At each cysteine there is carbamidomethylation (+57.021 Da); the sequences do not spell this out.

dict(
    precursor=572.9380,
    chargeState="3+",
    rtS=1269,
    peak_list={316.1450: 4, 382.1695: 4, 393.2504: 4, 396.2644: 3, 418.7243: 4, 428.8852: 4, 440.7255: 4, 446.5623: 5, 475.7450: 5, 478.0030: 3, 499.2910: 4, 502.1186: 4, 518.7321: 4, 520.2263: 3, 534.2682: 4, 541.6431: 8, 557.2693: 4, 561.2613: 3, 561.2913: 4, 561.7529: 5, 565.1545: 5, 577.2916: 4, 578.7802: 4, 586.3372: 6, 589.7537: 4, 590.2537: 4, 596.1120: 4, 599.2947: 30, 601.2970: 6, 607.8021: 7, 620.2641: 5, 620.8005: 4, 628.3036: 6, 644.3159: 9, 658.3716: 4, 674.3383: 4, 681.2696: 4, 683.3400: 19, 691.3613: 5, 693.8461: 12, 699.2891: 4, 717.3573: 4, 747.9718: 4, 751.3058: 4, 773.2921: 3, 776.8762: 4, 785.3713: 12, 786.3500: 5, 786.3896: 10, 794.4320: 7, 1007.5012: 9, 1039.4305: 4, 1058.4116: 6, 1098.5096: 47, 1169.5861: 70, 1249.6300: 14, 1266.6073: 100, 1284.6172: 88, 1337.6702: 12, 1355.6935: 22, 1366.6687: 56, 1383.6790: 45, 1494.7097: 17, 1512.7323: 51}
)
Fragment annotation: 520.2263 -> y(5); 586.3372 -> b(5); 794.4320 -> b(7); 1098.5096 -> b(10); 599.2947 -> b(11)(2+); 1284.6172 -> b(12); 1383.6790 -> b(13); 1512.7323 -> b(14); 785.3713 -> b(15)(2+); 786.3500 -> y(15)-NH3(2+); 1266.6073 -> b(12)-H2O; 1366.6687 -> b(13)-NH3; 683.3400 -> b(13)-H2O(2+); 1494.7097 -> b(14)-H2O; 776.8762 -> b(15)-NH3(2+); 1355.6935 -> a(13)
Best match: KVVQMAHSCGVSVEGE (probable)
Modified residues: only the fixed ones
Theoretical neutral mass: 1715.7971 Da
Error: -2.9 ppm
Intensity explained: 62%
Bond coverage: 8 of 15
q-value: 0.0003
Specificity: one end was not made by the enzyme
Residues whose order the peaks leave open: K1-M5, A6-H7, S8-G10

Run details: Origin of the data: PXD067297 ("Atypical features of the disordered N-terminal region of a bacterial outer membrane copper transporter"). organism=Caulobacter vibrioides NA1000. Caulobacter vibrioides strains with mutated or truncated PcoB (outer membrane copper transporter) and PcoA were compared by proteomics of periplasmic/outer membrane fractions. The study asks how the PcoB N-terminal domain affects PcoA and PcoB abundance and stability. Recorded for this sample: strain: NA1000; medium: PYE. Peptides were produced with trypsin as the protease. The spectra were recorded on timsTOF Pro.